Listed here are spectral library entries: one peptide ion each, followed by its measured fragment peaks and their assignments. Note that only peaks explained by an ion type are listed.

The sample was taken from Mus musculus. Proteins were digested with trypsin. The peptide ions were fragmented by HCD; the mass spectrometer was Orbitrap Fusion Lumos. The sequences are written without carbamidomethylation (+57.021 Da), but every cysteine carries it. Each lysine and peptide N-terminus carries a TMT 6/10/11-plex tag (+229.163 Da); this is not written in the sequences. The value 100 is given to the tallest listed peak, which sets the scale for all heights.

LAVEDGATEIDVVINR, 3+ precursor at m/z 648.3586
175.119, 31 "y1"
187.107, 10 "int DV-CO"
203.102, 16 "int TE-CO"
212.103, 13 "int GAT-H2O"
213.087, 14 "int TE-H2O"
215.102, 12 "int DV"
215.139, 19 "int EI-CO"
227.066, 9 "int ED-H2O"
230.113, 7 "int GAT"
230.170, 60 "intact tag"
231.098, 22 "int TE"
243.134, 9 "int EI"
245.077, 10 "int ED"
272.135, 27 "y2-NH3"
289.161, 16 "y2"
314.170, 18 "int DVV"
315.259, 10 "a1"
343.254, 30 "b1"
385.219, 10 "y3-NH3"
386.296, 7 "a2"
402.245, 31 "y3"
414.291, 57 "b2"
484.288, 8 "y4-NH3"
485.365, 13 "a3"
501.314, 48 "y4"
513.359, 82 "b3"
600.382, 69 "y5"
614.406, 7 "a4"
642.401, 53 "b4"
715.408, 100 "y6"
757.429, 67 "b5"
814.450, 88 "b6"
828.493, 57 "y7"
857.493, 10 "a7"
885.486, 46 "b7"
939.528, 6 "y8-H2O"
957.535, 22 "y8"
968.523, 25 "b8-H2O"
986.536, 9 "b8"
1058.579, 10 "y9"
1115.577, 13 "b9"
P(correct): 0.99

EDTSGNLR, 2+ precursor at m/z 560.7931
158.092, 14 "y1-NH3"
172.072, 4 "int GN"
175.119, 60 "y1"
230.170, 36 "intact tag"
259.103, 6 "int SGN"
271.176, 14 "y2-NH3"
288.203, 10 "y2"
331.218, 15 "a1"
359.212, 21 "b1"
360.151, 3 "int TSGN"
385.219, 10 "y3-NH3"
442.241, 3 "y4-NH3"
459.267, 8 "y4"
474.239, 57 "b2"
546.299, 10 "y5"
547.292, 5 "a3"
551.787, 19 "parent-H2O^2"
557.276, 6 "b3-H2O"
575.287, 20 "b3"
629.337, 4 "y6-H2O"
630.319, 3 "y6-NH3"
634.324, 10 "a4"
644.308, 6 "b4-H2O"
647.346, 91 "y6"
662.319, 24 "b4"
691.345, 3 "a5"
701.331, 5 "b5-H2O"
719.340, 51 "b5"
762.374, 36 "y7"
805.388, 30 "a6"
815.370, 5 "b6-H2O"
816.355, 3 "b6-NH3"
833.383, 100 "b6"
918.474, 10 "a7"
946.468, 7 "b7"
P(correct): 0.99

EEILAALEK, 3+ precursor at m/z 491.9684
157.134, 7 "int LA-CO"
185.128, 3 "int LA"
215.139, 5 "int EI-CO"
230.170, 29 "intact tag"
243.134, 3 "int EI"
244.157, 3 "y2-H2O^2"
331.217, 3 "a1"
359.213, 10 "b1"
359.248, 2 "y1-NH3"
376.275, 74 "y1"
460.260, 8 "a2"
487.307, 14 "y2-H2O"
488.255, 77 "b2"
505.318, 93 "y2"
573.344, 17 "a3"
583.327, 2 "b3-H2O"
601.339, 100 "b3"
618.401, 34 "y3"
686.428, 7 "a4"
689.438, 16 "y4"
714.422, 81 "b4"
757.466, 5 "a5"
760.474, 8 "y5"
785.460, 56 "b5"
828.500, 2 "a6"
856.497, 22 "b6"
P(correct): 0.99

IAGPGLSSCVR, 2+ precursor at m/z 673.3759
133.043, 4 "imm. C(cam)"
158.092, 6 "y1-NH3"
175.119, 41 "y1"
230.170, 100 "intact tag"
315.259, 28 "a1"
343.254, 38 "b1"
414.292, 19 "b2"
471.312, 12 "b3"
608.282, 6 "y5"
625.386, 22 "b5"
664.370, 7 "parent-H2O^2"
710.478, 6 "a6"
738.469, 12 "b6"
778.388, 6 "y7"
825.502, 11 "b7"
875.440, 16 "y8"
894.524, 7 "b8-H2O"
912.532, 6 "b8"
932.461, 33 "y9"
1003.497, 64 "y10"
1044.569, 9 "a9"
1072.564, 9 "b9"
P(correct): 0.99